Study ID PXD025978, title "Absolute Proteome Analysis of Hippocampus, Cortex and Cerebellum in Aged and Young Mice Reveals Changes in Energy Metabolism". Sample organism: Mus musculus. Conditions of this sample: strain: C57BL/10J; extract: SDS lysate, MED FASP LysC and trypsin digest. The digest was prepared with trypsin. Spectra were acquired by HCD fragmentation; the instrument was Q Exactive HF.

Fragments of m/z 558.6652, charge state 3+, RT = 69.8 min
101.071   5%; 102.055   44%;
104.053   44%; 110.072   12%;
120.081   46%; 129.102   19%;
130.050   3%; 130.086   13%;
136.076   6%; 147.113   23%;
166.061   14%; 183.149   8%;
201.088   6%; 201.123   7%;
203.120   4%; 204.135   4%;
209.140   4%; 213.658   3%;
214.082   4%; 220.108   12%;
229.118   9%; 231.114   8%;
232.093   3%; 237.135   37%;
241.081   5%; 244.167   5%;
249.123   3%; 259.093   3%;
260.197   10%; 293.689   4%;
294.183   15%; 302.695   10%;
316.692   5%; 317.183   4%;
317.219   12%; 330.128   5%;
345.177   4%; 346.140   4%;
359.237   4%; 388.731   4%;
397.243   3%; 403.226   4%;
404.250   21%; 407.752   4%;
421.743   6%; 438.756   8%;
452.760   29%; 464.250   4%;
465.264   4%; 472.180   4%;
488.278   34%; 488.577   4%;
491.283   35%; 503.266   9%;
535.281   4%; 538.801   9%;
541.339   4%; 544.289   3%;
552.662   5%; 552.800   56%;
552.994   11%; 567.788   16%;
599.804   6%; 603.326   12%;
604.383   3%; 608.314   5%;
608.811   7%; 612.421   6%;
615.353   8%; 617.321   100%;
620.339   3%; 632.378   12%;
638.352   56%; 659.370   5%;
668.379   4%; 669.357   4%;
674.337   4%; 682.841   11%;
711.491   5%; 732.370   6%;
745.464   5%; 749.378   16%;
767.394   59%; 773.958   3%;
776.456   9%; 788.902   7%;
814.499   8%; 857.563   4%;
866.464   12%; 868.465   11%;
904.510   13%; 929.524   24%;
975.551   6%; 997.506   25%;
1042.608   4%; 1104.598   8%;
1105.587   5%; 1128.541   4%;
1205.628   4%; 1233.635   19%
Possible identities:
1. QYK[Trimethyl]GIIDCVVRIPK, probability 0.35
2. something else, probability 0.65
Precursor neutral mass: 1672.974 Da
Peak labels: 101.071 -> a1; 129.102 -> y1-H2O; 130.086 -> y1-NH3; 136.076 -> imm(Y); 147.113 -> y1; 244.167 -> y2; 316.692 -> b5^2; 407.752 -> y7^2; 421.743 -> b7-H2O^2; 465.264 -> y8^2; 552.662 -> prec-H2O^3; 552.994 -> prec-NH3^3; 604.383 -> a5; 612.421 -> y5; 615.353 -> b5-NH3; 632.378 -> b5; 659.370 -> b11^2; 711.491 -> y6; 745.464 -> b6; 814.499 -> y7; 929.524 -> y8; 1042.608 -> y9